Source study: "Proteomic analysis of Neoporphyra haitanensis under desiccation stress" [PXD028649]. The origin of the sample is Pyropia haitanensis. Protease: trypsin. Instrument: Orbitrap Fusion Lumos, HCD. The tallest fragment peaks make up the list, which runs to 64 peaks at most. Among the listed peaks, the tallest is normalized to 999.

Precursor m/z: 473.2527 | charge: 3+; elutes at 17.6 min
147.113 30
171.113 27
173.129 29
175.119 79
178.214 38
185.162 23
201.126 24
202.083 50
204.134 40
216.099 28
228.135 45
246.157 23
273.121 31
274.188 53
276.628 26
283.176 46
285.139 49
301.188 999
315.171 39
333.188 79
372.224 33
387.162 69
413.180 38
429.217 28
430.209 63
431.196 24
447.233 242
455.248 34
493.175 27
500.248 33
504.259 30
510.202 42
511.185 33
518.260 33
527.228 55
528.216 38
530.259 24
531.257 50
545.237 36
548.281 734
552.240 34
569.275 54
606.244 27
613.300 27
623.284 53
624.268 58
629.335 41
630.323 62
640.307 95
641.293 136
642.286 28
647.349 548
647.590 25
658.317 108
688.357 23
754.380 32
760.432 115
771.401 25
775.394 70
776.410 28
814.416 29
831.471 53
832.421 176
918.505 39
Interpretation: INSNASAIVTNSAR 99%
PTMs: none
Elemental formula: C57H100N20O22
Calculated mass: 1416.7321 Da
Neutral mass: 1416.736 Da
Ion assignments: {"175.119": "y1 +R", "246.157": "y2 +A", "333.188": "y3 +S", "447.233": "y4 +N", "548.281": "y5 +T", "647.349": "y6 +V", "760.432": "y7 +I", "831.471": "y8 +A", "918.505": "y9 +S", "228.135": "b2 +IN", "315.171": "b3 +S", "500.248": "b5 +NA", "658.317": "b7 +SA", "771.401": "b8 +I", "430.209": "y4-NH3", "531.257": "y5-NH3", "629.335": "y6-H2O", "630.323": "y6-NH3", "569.275": "b6-H2O", "640.307": "b7-H2O", "641.293": "b7-NH3", "754.380": "b8-NH3", "202.083": "int(NS)", "216.099": "int(TN)", "273.121": "int(SNA)", "387.162": "int(NSNA)"}